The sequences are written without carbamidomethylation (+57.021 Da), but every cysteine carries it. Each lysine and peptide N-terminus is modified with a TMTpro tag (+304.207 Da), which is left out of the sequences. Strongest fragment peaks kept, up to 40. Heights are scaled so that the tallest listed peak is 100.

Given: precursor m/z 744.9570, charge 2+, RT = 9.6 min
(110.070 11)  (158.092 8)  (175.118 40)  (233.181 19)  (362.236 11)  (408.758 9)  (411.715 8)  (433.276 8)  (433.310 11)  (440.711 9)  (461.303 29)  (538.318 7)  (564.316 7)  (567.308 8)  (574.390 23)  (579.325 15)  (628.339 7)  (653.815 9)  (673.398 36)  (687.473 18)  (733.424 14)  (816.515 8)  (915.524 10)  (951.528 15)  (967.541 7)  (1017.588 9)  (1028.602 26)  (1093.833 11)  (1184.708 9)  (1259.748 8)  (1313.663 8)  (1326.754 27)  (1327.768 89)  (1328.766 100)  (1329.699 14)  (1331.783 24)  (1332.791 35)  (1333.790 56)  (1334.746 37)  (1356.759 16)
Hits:
- GVLLEGSGLALR [very strong, 99%]
Formula: C60[13C]7H118N16[15N]2O19
Explained intensity: 28%
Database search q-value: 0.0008
Organism: Homo sapiens
Cleavage: one end was not made by the enzyme
Order not fixed by the main ion series: G6-G8, L9-L11
Assigned peaks:
175.118  y1
673.398  y7
915.524  y9
1028.602  y10
362.236  b1
461.303  b2
574.390  b3
687.473  b4
816.515  b5
1017.588  b8
158.092  y1-NH3
433.310  a2

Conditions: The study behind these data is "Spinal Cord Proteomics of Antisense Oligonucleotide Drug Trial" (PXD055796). The sample under study is from Homo sapiens. Post-mortem spinal cord tissue from C9orf72 ALS patients treated with the antisense oligonucleotide BIIB078, untreated C9orf72 ALS cases and controls was profiled by global proteomics to assess target engagement and proteome changes. Samples were TMT-multiplexed in two batches, each fractionated offline by high-pH reversed-phase chromatography. Urea lysis, LysC/trypsin digestion, HLB desalting, TMT labelling with a pooled internal standard per batch, high-pH reversed-phase offline fractionation, nano C18 180-min gradient, data-dependent HCD MS/MS on Orbitrap Astral. The sample: run type: fraction series; material: spinal cord tissue; extract: high-pH reversed-phase peptide fraction; fraction: 06. The digest was prepared with trypsin. Mass spectrometer: Orbitrap Astral. Fragmentation method: HCD.